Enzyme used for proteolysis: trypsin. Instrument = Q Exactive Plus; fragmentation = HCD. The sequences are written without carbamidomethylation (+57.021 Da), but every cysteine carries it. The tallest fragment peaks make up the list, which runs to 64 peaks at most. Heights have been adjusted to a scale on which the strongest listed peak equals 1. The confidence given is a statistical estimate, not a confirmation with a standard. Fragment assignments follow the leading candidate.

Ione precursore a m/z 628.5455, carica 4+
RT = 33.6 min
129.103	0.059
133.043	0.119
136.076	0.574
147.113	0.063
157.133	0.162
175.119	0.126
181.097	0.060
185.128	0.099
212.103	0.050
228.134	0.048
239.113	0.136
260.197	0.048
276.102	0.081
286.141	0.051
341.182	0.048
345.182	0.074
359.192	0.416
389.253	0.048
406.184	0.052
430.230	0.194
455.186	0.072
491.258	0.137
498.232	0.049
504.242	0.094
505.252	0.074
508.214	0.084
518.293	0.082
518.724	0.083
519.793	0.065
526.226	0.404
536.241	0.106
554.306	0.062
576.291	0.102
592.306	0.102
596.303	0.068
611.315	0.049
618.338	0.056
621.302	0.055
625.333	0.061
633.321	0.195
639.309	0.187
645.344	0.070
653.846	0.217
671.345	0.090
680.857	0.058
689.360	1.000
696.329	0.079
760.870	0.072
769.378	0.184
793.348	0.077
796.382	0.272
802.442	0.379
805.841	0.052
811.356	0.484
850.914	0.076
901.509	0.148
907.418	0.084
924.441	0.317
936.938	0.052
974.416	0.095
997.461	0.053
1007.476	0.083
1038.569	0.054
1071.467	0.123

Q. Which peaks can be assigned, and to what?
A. 175.119: y1+ | 491.258: y5+ | 592.306: y6+ | 689.360: y7+ | 345.182: y7++ | 802.442: y8+ | 901.509: y9+ | 1038.569: y10+ | 519.793: y10++ | 625.333: y12++ | 653.846: y13++ | 769.378: y15++ | 850.914: y16++ | 936.938: y18++ | 239.113: b2+ | 455.186: b4+ | 526.226: b5+ | 639.309: b6+ | 696.329: b7+ | 811.356: b8+ | 406.184: b8++ | 974.416: b9+ | 805.841: b15++ | 671.345: y7-H2O+ | 680.857: y14-NH3++ | 760.870: y15-NH3++ | 508.214: b5-H2O+ | 621.302: b6-H2O+ | 793.348: b8-H2O+ | 498.232: a5+ | 611.315: a6+ | 157.133: AL-CO internal | 185.128: AL internal | 212.103: PN internal | 286.141: LGD internal | 133.043: imm. C(cam) | 136.076: imm. Y

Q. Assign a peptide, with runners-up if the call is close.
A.
- HTSEALGDYCAGPNHVLPTSGTAR, firm

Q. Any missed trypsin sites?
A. Zero.